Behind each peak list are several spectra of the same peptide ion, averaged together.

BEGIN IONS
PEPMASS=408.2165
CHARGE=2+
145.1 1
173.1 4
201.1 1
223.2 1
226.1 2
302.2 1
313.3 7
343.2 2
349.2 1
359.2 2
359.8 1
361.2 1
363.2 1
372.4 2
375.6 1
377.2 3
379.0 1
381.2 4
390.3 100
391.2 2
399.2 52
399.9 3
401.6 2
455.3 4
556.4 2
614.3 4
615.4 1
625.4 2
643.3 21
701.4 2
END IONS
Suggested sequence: ATSTPNPK
Confidence in the match: 0.99
Molecular formula: C34H58N10O13
Monoisotopic mass: 814.4185 Da
Order not fixed by the main ion series: A1-T2, S3-T4, P5-K8
Marked peaks: 173.1: b2+ | 226.1: y2-H2O+ | 313.3: y6-H2O++ | 399.2: parent-H2O++ | 455.3: y4+ | 625.4: y6-H2O+ | 643.3: y6+

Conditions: Source organism: Schizosaccharomyces pombe. The peptide ions were fragmented by CID. The fragment scans are low resolution (about ±0.5 m/z).